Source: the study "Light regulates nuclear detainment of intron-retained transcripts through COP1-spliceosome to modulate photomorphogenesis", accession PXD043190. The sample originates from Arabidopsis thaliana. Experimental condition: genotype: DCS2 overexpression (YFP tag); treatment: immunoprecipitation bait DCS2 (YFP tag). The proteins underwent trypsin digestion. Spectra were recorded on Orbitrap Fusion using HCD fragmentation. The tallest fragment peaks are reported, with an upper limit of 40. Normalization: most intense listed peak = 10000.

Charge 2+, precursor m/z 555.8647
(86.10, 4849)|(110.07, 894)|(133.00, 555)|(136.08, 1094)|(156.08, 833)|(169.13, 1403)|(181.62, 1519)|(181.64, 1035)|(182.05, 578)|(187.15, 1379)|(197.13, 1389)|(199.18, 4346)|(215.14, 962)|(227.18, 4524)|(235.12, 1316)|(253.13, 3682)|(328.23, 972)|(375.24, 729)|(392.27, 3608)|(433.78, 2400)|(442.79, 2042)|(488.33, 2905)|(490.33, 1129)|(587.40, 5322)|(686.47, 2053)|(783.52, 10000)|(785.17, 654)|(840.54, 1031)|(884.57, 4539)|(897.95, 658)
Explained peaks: 783.52 [y7], 587.40 [y5], 86.10 [L/I immonium], 884.57 [y8], 227.18 [b2], 199.18 [a2], 392.27 [y7++], 488.33 [y4], 433.78 [y8-H2O++], 686.47 [y6], 442.79 [y8++], 169.13 [int PV-CO], 197.13 [int PV], 187.15 [int LT-CO], 490.33 [y9-H2O++], 328.23 [b3], 215.14 [int LT], 375.24 [y3]
Possible identities:
1) LLTPVVLISR (prob. 0.99)
Theoretical neutral mass: 1109.7172 Da
Share of listed intensity explained: 80%